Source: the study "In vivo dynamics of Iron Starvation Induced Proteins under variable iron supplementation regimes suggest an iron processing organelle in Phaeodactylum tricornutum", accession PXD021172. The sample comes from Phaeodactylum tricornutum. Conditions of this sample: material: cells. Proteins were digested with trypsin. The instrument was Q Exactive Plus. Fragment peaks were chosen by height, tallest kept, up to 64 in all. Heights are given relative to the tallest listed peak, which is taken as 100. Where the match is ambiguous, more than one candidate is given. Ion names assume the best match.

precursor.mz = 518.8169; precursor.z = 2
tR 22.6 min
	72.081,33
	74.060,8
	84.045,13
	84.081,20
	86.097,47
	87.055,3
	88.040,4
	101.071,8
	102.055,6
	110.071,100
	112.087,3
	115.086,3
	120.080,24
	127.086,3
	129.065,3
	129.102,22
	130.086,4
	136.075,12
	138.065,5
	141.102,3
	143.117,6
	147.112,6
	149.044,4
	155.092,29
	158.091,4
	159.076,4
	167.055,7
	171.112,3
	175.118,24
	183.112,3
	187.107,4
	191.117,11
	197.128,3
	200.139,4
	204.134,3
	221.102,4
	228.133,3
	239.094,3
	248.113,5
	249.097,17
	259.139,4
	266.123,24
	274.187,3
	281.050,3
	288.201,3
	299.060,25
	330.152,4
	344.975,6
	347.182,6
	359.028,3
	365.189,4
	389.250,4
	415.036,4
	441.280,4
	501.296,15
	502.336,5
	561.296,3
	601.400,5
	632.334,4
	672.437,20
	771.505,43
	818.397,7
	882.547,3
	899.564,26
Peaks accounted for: {"y1": 175.118, "y3": 389.250, "y4": 502.336, "y5": 601.400, "y6": 672.437, "y7": 771.505, "y8": 899.564, "b2": 266.123, "b3": 365.189, "y1-NH3": 158.091, "y2-NH3": 259.139, "y8-H2O^2": 441.280, "b2-H2O": 248.113, "b2-NH3": 249.097, "b3-H2O": 347.182, "int. VA-CO": 143.117, "int. VA": 171.112, "int. QV-CO": 200.139, "int. QV": 228.133, "imm. V": 72.081, "imm. T": 74.060, "imm. Q-NH3": 84.045, "imm. L/I": 86.097, "imm. Q": 101.071, "imm. H": 110.071, "imm. R-NH3": 112.087}
Top candidate: HQVAVILTR
Confidence: high, 99%
Modifications: none
Elemental formula: C46H81N15O12
Precursor error: +0.3 ppm
Matched intensity: 60%
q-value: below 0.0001
Protein match: Ribosomal protein L46 N-terminal domain-containing protein (PTTT1_LOCUS40900, A0A8J9X747)
Protein positions: 122-130
Taxon: Phaeodactylum tricornutum
Precursor neutral mass: 1035.619 Da